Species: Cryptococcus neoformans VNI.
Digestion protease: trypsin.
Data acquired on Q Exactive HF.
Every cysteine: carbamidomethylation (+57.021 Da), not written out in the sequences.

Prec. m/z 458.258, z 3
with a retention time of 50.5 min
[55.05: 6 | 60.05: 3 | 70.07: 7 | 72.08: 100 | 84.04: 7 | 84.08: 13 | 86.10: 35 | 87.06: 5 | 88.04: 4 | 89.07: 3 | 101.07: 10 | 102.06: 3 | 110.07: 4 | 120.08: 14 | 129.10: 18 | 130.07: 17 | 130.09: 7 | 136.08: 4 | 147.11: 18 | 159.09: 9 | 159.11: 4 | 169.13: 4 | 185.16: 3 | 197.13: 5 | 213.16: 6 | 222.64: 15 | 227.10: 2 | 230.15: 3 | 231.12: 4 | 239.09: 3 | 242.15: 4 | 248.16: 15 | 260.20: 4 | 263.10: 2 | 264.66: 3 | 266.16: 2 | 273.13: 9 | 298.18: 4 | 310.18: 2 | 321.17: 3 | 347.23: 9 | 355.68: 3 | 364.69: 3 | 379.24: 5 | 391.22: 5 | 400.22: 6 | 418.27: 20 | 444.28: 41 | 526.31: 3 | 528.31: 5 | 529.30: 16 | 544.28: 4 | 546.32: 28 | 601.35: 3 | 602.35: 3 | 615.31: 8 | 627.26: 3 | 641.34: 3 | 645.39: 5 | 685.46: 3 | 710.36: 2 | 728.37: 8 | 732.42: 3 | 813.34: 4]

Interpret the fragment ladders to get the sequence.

For precursor m/z 458.258 and charge 3+: neutral mass 1371.752 Da.

y ladder (C-terminus first), start = water + proton (19.018):
y1 147.11: +128.09 = K
y2 260.20: +113.09 = L/I
y3 347.23: +87.03 = S
y4 418.27: +71.04 = A
y5 546.32: +128.05 = Q
y6 645.39: +99.07 = V
y7 732.42: +87.03 = S
Gap between the last y ion and the whole peptide (MH+): 640.34 = a gap, left open

b series, N-terminal residue first, counted from a proton (1.007):
b2 266.16: +265.15 = possibly H + K (order not shown)
b3 379.24: +113.08 = L/I
b4 526.31: +147.07 = F
b5 641.34: +115.03 = D
b6 728.37: +87.03 = S

Combined: <265.15>LFDSVQASLK. These steps give only the mass of each gap. L = Leu or Ile.

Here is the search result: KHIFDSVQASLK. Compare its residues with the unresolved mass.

- KH: calculated 265.154, observed 265.15
Peptide mass: 1371.751 Da (calculated).

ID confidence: near certain
Identified fragments:
60.05	immonium S
72.08	immonium V
84.04	immonium Q-NH3
84.08	immonium K-NH3
86.10	immonium L/I
88.04	immonium D
101.07	immonium Q
110.07	immonium H
120.08	immonium F
129.10	y1-H2O
130.09	y1-NH3
147.11	y1
260.20	y2
263.10	internal FD
264.66	y5-H2O++
266.16	b2
321.17	b5++
347.23	y3
355.68	b6-H2O++
364.69	b6++
379.24	b3
418.27	y4
526.31	b4
528.31	y5-H2O
529.30	y5-NH3
546.32	y5
641.34	b5
645.39	y6
710.36	b6-H2O
728.37	b6
732.42	y7